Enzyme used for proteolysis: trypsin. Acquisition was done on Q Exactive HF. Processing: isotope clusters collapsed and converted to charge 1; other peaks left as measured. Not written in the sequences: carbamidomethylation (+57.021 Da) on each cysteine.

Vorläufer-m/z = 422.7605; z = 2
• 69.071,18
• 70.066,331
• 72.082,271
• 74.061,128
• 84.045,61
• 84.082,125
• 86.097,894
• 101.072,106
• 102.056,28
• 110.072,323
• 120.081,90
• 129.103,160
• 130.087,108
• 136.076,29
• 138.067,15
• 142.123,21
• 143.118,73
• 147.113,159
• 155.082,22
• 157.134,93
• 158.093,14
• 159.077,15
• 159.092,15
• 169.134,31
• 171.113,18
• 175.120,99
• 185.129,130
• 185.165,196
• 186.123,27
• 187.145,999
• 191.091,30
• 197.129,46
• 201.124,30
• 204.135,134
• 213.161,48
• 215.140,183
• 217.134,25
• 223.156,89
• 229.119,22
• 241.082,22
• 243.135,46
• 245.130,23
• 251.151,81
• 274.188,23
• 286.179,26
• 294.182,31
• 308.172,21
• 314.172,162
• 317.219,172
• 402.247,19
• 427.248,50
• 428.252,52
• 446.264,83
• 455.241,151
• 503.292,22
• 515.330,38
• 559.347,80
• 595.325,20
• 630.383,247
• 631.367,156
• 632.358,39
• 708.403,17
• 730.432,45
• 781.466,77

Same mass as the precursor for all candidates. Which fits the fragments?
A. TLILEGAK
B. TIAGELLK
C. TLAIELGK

C, sequence TLAIELGK. Tally of matched b and y ions: 3 for A, 5 for B and 8 for C.

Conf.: 99%
Assignments:
  187.145 a2
  86.097 imm. L/I
  630.383 y6
  215.140 b2
  317.219 y3
  314.172 int. AIE
  129.103 y1-H2O
  147.113 y1
  204.135 y2
  185.129 int. LA
  74.061 a1
  84.082 imm. K-NH3
  130.087 y1-NH3
  157.134 int. LA-CO
  446.264 y4
  559.347 y5
  143.118 int. LG-CO
  84.045 imm. E-H2O
  428.252 y4-H2O
  243.135 int. IE
  197.129 b2-H2O
  102.056 imm. E
  186.123 y2-H2O
  286.179 b3
  171.113 int. LG